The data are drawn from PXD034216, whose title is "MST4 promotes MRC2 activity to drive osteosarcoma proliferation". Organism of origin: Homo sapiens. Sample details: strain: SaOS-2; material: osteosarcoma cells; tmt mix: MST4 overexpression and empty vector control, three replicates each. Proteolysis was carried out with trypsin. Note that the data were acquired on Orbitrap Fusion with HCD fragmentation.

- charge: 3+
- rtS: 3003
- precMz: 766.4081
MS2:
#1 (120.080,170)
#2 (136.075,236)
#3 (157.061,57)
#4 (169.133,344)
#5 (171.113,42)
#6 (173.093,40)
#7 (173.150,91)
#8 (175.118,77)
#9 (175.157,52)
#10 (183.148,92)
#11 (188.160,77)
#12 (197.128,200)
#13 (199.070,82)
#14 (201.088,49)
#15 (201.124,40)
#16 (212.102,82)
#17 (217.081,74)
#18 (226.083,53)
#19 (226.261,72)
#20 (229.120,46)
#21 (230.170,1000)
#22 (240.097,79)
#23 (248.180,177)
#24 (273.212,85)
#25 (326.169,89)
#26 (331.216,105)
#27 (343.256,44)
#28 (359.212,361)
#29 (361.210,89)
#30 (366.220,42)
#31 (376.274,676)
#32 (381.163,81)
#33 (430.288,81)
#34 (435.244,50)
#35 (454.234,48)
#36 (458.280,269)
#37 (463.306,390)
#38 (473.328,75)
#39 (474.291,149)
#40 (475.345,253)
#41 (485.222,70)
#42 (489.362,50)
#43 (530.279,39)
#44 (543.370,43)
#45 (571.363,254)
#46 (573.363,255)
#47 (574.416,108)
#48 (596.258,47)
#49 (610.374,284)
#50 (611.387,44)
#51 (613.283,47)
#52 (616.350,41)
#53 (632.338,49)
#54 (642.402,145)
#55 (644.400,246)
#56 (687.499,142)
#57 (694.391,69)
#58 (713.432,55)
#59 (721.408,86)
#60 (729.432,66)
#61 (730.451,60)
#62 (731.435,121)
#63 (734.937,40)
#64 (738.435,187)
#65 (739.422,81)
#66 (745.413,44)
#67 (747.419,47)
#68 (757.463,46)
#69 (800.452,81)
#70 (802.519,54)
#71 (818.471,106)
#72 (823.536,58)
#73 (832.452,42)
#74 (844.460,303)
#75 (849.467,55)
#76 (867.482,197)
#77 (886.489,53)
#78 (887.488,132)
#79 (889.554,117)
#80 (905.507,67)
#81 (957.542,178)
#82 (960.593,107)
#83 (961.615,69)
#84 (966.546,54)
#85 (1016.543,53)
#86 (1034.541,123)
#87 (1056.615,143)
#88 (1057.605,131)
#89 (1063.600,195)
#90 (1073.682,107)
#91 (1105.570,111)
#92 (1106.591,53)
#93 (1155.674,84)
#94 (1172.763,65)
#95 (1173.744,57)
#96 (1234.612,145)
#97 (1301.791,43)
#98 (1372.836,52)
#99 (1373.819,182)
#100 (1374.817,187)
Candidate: [TMT6plex]-MLVASSSEAEPVEQFSK[TMT6plex] (very strong)
Molecular formula: C95[13C]8H167N21[15N]2O33S
Explained intensity: 42%
Bonds covered: 16 of 16
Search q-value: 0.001
Source protein: Trafficking protein particle complex subunit 8 (TRAPPC8, Q9Y2L5)
Taxon: Homo sapiens
Order not fixed by the main ion series: none
Fragment annotation:
120.080: imm. F
230.170: cleaved tag
326.169: int. EPV
361.210: b1
376.274: y1
463.306: y2
474.291: b2
573.363: b3
610.374: y3
632.338: y9²⁺
644.400: b4
713.432: b5-H2O
721.408: y4-NH3
731.435: b5
738.435: y4
800.452: b6-H2O
818.471: b6
849.467: y5-H2O
867.482: y5
887.488: b7-H2O
905.507: b7
966.546: y6
1016.543: b8-H2O
1034.541: b8
1063.600: y7
1105.570: b9
1234.612: b10